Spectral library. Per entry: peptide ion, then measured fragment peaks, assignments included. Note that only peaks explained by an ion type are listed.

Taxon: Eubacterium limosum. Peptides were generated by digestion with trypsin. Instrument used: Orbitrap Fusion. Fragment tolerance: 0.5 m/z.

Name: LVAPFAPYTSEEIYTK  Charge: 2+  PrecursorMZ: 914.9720
(1546.86,4) y13+i
(1545.85,8) y13
(1302.71,3) y11+i
(1301.70,5) y11
(1231.66,12) y10+i
(1230.67,38) y10
(869.56,1) y7
(809.11,51) y14(2+)
(773.61,100) y13(2+)
(651.49,2) y11(2+)
(600.38,2) b6+i
(599.36,11) b6
(500.30,2) a5
(411.30,1) y3
Certainty: 99%

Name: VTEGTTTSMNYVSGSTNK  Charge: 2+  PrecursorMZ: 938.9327
(1354.72,21) b13-NH3
(1288.69,28) y12
(1267.62,45) b12-NH3
(1187.61,56) y11
(1100.65,33) y10
(969.59,41) y9
(855.54,25) y8
(693.47,17) y7+i
(692.41,36) y7
(672.39,17) b7-H2O
(593.30,100) y6
(506.30,24) y5
Certainty: 99%

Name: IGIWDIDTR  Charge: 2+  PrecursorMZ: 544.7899
(976.62,7) y8+i
(975.55,16) y8
(918.56,8) y7
(814.46,20) b7+i
(813.44,38) b7
(806.40,31) y6+i
(805.39,100) y6
(698.55,8) b6
(620.31,12) y5+i
(619.36,47) y5
(586.34,5) b5+i
(585.31,15) b5
(535.94,29) p-H2O(2+)
(504.33,19) y4
(471.31,6) b4+i
(470.33,18) b4
(459.83,45) y7(2+)
(442.30,9) a4
(391.29,14) y3
(284.19,11) b3
(276.19,46) y2
Certainty: 99%

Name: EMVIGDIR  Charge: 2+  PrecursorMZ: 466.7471
(740.39,3) b7-H2O
(672.59,7) y6
(645.35,4) b6
(627.32,3) b6-H2O
(574.38,5) y5+i
(573.31,22) y5
(512.34,3) b5-H2O
(461.31,19) y4+i
(460.27,94) y4
(457.82,100) p-H2O(2+)
(456.30,17) b4-H2O+i
(455.21,74) b4-H2O
(403.34,5) y3
(360.19,3) b3
(342.17,10) b3-H2O
(336.79,5) y6(2+)
(288.26,13) y2
(261.06,5) b2
Certainty: 99%

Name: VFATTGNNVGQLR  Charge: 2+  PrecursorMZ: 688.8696
(1130.74,16) y11
(1059.64,13) y10
(958.57,29) y9
(904.53,12) b9
(858.58,14) y8+i
(857.50,40) y8
(788.33,11) b8-NH3
(679.85,100) p-H2O(2+)
(565.92,30) y11(2+)
(557.03,11) y11-H2O(2+)
(474.29,12) y4+i
(473.26,34) y4
(416.34,10) y3
(401.34,13) b4-H2O
(288.28,11) y2
Certainty: 99%